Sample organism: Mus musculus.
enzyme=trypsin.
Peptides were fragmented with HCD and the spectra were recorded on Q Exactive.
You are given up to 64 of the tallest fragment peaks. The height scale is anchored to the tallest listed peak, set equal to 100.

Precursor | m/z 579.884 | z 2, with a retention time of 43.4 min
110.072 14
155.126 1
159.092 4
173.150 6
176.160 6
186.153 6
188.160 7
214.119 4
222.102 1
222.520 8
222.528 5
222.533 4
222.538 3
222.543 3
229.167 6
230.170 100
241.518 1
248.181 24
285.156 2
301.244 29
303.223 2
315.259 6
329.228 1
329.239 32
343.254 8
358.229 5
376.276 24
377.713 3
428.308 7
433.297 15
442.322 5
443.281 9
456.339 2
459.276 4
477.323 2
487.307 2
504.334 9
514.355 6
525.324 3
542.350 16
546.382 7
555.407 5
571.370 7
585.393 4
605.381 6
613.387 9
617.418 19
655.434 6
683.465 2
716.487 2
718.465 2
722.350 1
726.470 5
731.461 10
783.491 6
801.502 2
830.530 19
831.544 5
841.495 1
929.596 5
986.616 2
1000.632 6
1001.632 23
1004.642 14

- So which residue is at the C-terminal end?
  Lysine, i.e. K.

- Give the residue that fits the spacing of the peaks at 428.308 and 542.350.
  With a residue mass of 114.043, asparagine (N) matches the gap of 114.042.

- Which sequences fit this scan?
  (tmt)-VVNALGK(tmt)
Certainty: confident

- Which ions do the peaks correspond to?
  cleaved tag 230.170
b1 329.239
a1 301.244
y1 376.276
y6 830.530
y4 617.418
b3 542.350
y2 433.297
y5 731.461
b4 613.387
prec-NH3++ 571.370
b2 428.308
y3 546.382
b6 783.491
a3 514.355
b5 726.470
a4 585.393
b3-NH3 525.324
internal VNA 285.156

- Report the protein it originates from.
  Splicing factor 3B subunit 1 (Sf3b1, Q99NB9), residues 917 to 923 (not unique: other genes encoding it, 1).